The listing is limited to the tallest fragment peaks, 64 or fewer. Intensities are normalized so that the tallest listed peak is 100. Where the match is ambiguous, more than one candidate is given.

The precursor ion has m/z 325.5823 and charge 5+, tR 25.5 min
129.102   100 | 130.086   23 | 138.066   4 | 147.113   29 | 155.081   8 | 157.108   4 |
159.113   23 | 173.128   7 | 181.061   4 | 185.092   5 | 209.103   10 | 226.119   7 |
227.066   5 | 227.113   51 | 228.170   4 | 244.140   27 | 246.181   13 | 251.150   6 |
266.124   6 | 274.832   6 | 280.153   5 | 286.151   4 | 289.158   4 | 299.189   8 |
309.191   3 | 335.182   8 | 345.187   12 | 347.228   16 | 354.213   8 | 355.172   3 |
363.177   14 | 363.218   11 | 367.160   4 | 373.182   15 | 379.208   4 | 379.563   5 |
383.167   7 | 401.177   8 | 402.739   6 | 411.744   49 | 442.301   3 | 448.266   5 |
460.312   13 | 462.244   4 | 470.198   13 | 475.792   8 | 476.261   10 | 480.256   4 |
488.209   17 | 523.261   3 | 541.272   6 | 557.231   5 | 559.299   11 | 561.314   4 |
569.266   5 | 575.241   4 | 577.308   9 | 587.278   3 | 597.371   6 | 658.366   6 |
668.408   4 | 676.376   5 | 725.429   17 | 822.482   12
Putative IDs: {"SREDSVKPGAHLTVK": 0.99}
Formula: C69H118N22O23
Monoisotopic mass: 1622.8740 Da
Precursor mass error: +0.7 ppm
Cleavages seen: 13 of 14
Protein: Heterogeneous nuclear ribonucleoprotein A3 (HNRNPA3, P51991)
Residues: 112-126
Taxon: Homo sapiens
Neutral mass: 1622.875 Da
Order not shown by the fragments: S1-R2
Labelled peaks: y1-H2O 129.102; b2-NH3 227.113; y8^2 411.744; y1 147.113; b2 244.140; y1-NH3 130.086; b4 488.209; y7 725.429; y3 347.228; b3 373.182; int(PGAH) 363.177; y4 460.312; b4-H2O 470.198; y2 246.181; a3 345.187; y8 822.482; y7^2 363.218; int(PGAHL) 476.261; int(AH) 209.103; int(PGAHLT) 577.308; y5^2 299.189; y7-H2O^2 354.213; int(RED) 401.177; y9^2 475.792; int(PG) 155.081; int(RED-H2O) 383.167; int(PGA) 226.119; y8^3 274.832; int(HL) 251.150; y8-H2O^2 402.739; int(GAH) 266.124; y5 597.371; b5-H2O 557.231; y11^3 379.563; y2-H2O 228.170; b5 575.241; int(GAHL) 379.208; y6 668.408; int(RE) 286.151; y4-H2O 442.301; b3-H2O 355.172

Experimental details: Organism(s): Homo sapiens. Recorded for this sample: clinical group: histologically normal; time: fetal; material: liver; extract: basic reversed-phase peptide fractionation; method: basic reversed-phase fractionation, LTQ Orbitrap Elite; fraction: 34. Fragmentation used: HCD.